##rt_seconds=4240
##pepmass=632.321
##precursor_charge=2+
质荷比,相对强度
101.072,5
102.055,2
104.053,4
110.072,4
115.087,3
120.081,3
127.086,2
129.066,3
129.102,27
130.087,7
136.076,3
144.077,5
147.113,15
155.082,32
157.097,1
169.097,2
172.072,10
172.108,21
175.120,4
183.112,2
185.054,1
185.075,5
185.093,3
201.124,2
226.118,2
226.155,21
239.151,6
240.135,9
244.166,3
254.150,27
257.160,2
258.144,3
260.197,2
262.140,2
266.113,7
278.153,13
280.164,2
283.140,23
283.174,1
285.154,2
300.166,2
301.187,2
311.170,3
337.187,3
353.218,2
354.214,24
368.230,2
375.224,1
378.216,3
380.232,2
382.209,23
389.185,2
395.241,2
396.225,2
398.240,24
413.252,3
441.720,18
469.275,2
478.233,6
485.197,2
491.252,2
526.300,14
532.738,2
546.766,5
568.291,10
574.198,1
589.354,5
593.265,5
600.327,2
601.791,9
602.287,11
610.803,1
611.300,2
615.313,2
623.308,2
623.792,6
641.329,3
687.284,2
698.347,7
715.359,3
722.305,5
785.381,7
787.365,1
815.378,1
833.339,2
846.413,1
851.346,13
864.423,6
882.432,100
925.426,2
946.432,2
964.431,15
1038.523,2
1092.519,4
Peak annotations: {"101.072": "a2", "127.086": "internal PG-28", "129.066": "b2", "129.102": "y1-18", "130.087": "y1-17", "147.113": "y1", "155.082": "internal PG", "157.097": "internal GV", "169.097": "internal AP", "185.093": "internal PS", "226.118": "b3", "226.155": "y2-18", "244.166": "y2", "254.150": "internal PGV", "283.140": "b4", "283.174": "y3-18", "301.187": "y3", "354.214": "a5", "380.232": "y4-18", "382.209": "b5", "398.240": "y4", "441.720": "y10^2", "469.275": "y5", "485.197": "internal PSGN(+0.98)GA", "491.252": "y11^2", "526.300": "y6", "568.291": "y13^2", "641.329": "y7", "698.347": "y8", "785.381": "y9", "864.423": "y10-18", "882.432": "y10", "946.432": "b12-17", "1038.523": "y12"}
Candidate sequences:
1. GAPGVPSGN(+0.98)GAPGPK [0.99]
PTMs: deamidation on N9; Theoretical neutral mass: 1262.6255 Da; Share of listed intensity explained: 63%; From protein: Heterogeneous nuclear ribonucleoprotein M (HNRNPM, P52272); Location: 23-37; Residues the ladder does not order: G1-A2

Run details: In terms of species, the sample is from Homo sapiens. Fragment ions were generated by HCD.